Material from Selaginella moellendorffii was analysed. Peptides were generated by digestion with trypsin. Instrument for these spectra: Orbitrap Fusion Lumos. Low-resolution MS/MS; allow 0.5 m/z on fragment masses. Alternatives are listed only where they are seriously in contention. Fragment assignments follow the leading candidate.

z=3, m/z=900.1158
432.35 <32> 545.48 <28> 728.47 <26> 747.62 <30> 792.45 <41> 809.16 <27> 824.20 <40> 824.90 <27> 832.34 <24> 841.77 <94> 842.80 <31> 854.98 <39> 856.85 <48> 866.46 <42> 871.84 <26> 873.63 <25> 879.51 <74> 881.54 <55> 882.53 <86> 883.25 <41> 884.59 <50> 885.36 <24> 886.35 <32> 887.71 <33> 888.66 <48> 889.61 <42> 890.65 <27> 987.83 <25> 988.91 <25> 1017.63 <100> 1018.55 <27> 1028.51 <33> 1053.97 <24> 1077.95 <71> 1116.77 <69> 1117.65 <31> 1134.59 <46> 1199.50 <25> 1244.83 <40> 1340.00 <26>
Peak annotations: y(3) +EQR 432.35; y(4) +L 545.48; y(7) +DEV 888.66; y(8) +E 1017.63; y(9) +V 1116.77; y(10) +Q 1244.83; y(14) 2+ 856.85; b(9) 873.63; b(10) +N 987.83; b(16) 2+ 841.77; b(20) 2+ 1077.95; y(8) M+1 1018.55; y(9) M+1 1117.65
Shortlist:
1. TATM[+15.9949]KPVAGNPEQLQVEDEVLEQR, probability 0.90
PTMs: oxidation on M4
Chemical formula: C113H188N32O42S
Theoretical neutral mass: 2697.3280 Da
Precursor error: -0.9 ppm
Explained intensity: 39%
Bonds covered: 8 of 23
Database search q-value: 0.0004
Stretches of unproven order: T1-G9, P11-L14, D18-V20, E22-R24